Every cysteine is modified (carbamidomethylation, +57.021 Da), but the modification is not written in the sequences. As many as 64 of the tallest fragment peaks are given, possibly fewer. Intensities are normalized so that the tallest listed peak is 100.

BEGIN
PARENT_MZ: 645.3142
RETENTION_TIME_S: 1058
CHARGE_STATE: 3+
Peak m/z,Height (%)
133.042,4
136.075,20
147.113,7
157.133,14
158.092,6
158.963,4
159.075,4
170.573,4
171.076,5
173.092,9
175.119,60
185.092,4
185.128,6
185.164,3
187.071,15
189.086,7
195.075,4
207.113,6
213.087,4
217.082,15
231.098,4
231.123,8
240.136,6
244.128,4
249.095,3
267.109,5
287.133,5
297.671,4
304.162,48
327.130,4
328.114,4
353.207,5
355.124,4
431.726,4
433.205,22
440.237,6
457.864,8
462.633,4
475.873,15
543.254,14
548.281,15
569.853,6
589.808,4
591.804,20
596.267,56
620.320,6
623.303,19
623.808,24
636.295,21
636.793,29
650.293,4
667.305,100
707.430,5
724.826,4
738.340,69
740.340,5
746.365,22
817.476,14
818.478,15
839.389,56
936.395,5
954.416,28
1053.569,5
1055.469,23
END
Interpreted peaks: y1 = 175.119; y2 = 304.162; y3 = 433.205; y4 = 596.267; y5 = 667.305; y6 = 738.340; y7 = 839.389; y8 = 954.416; y9 = 1055.469; b7(2+) = 440.237; b9(2+) = 548.281; y1-NH3 = 158.092; y2-NH3 = 287.133; y13-H2O(2+) = 740.340; b5-NH3 = 620.320; b7-NH3(2+) = 431.726; int AI-CO = 157.133; int TA = 173.092; int AI = 185.128; int TD-CO = 189.086; int ET-H2O = 213.087; int TD = 217.082; int ET = 231.098; int TAA = 244.128; int HE = 267.109; imm Y = 136.075
Potential peptides:
#1 [+43.0058]-KKHEAIETDTAAYEER 0.99
Modifications: carbamylation on the N-terminus
Calculated monoisotopic mass: 1932.9177 Da
Mass error: +1.6 ppm
Backbone bonds with an ion: 9 of 15
Measured neutral mass: 1932.921 Da

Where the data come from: Organism: Homo sapiens. Sample conditions: material: lung tissue; clinical group: adjacent non-tumor lung; method: label-free LC-MS/MS, Q Exactive, basic reversed-phase fractionation; fraction: bRPLC fraction 10. Enzymatic digestion was performed using trypsin. Precursor fragmentation: HCD.